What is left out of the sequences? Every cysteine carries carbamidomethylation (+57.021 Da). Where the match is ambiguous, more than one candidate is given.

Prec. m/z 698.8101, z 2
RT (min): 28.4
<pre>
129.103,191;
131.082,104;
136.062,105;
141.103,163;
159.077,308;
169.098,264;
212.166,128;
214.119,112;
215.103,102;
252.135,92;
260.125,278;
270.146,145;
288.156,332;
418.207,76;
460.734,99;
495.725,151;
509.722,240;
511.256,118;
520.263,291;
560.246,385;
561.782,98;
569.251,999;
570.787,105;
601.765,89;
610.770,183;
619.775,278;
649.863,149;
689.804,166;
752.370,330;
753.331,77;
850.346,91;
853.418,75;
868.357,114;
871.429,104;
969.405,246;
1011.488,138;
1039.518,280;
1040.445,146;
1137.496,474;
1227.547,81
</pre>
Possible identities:
- SATPATDGRAT(ph)PAT (almost certain)
Modified residues: phosphorylation on T11
Chemical formula: C53H90N17O25P
Precursor error: +1.8 ppm
Bond coverage: 7 of 13
Cleavage: one end was not made by the enzyme
Fragment matches: 569.25: y11^2 | 1137.50: y11 | 560.25: y11-H2O^2 | 288.16: y3 | 159.08: b2 | 520.26: y11-H3PO4^2 | 1039.52: y11-H3PO4 | 619.78: y12^2 | 260.13: b3 | 169.10: int PA | 969.41: y9 | 610.77: y12-H2O^2 | 689.80: prec-H2O^2 | 141.10: int PA-CO | 1040.45: y10 | 270.15: y3-H2O | 1011.49: b11-H3PO4 | 511.26: b6-H2O | 868.36: y8 | 570.79: y12-H3PO4^2 | 131.08: a2 | 871.43: y9-H3PO4 | 850.35: y8-H2O | 753.33: y7

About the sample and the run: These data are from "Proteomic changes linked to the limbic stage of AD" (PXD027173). This sample is of Homo sapiens origin. Sample details: material: brain tissue, entorhinal cortex; clinical group: Alzheimer's disease (Braak stage III-IV); extract: Fe(III)-IMAC phosphopeptide enrichment. The peptides result from digestion with trypsin. The measurements used Q Exactive HF as the mass spectrometer and HCD for fragmentation.